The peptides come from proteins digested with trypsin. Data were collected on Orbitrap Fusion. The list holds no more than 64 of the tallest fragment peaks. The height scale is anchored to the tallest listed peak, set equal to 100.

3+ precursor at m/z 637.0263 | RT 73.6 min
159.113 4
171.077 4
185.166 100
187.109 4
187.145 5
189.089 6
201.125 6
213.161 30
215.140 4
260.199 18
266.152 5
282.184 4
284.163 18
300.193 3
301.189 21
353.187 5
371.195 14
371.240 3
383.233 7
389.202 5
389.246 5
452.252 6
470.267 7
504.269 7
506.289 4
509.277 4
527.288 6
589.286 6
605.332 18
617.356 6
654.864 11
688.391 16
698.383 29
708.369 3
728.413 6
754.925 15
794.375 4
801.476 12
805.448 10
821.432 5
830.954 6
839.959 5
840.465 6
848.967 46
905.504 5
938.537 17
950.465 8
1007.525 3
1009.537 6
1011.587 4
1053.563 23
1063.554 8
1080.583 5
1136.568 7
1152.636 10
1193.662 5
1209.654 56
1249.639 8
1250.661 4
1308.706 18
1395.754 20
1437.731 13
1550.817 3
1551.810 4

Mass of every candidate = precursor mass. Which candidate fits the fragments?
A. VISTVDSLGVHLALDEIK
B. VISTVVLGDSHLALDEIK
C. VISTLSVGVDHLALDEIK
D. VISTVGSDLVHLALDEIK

VISTLSVGVDHLALDEIK, choice C. Matched b and y fragment ions: 13 for A, 13 for B, 21 for C and 13 for D.

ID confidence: 0.99
Labelled peaks: {"y2 +IK": 260.20, "y3 +E": 389.25, "y4 +D": 504.27, "y5 +L": 617.36, "y6 +A": 688.39, "y7 +L": 801.48, "y8 +H": 938.54, "y9 +D": 1053.56, "y9^2": 527.29, "y10 +V": 1152.64, "y11 +G": 1209.65, "y11^2": 605.33, "y12^2 +V": 654.86, "y13 +S": 1395.75, "y13^2": 698.38, "y14^2 +L": 754.93, "y15^2 +T": 805.45, "y16^2 +S": 848.97, "y17^2 +I": 905.50, "b2 +VI": 213.16, "b3 +S": 300.19, "y16-H2O^2": 839.96, "b3-H2O": 282.18, "b4-H2O": 383.23, "a2": 185.17, "internal SV-CO": 159.11, "internal ST-H2O": 171.08, "internal SV": 187.11, "internal TL-CO": 187.15, "internal ST": 189.09, "internal IS": 201.13, "internal TL": 215.14, "internal VGVD": 371.20, "y16-H2O^2+i": 840.47}